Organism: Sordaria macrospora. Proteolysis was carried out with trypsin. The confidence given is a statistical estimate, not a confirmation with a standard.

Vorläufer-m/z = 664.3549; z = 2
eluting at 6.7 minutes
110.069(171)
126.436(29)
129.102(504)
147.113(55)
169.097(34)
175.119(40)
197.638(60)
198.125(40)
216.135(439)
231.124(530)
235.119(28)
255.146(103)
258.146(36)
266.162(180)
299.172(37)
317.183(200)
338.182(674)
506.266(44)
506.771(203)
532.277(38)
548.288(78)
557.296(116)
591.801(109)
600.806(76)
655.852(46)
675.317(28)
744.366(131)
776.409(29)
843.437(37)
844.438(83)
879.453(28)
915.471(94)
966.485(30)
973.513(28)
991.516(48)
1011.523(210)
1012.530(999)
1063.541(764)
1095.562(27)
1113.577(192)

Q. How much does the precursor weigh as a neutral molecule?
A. M = (m/z − 1.00728) × 2 = 1326.695 Da.

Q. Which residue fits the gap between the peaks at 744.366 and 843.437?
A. The step is 99.071; valine (V) has residue mass 99.068 and matches it.

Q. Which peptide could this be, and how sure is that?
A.
  SKTPAVYKDYR - 99%

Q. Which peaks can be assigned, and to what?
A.
175.12 → y1
338.18 → y2
744.37 → y5
843.44 → y6
1011.52 → y8
506.27 → y8²⁺
216.14 → b2
317.18 → b3
198.13 → b2-H2O
299.17 → b3-H2O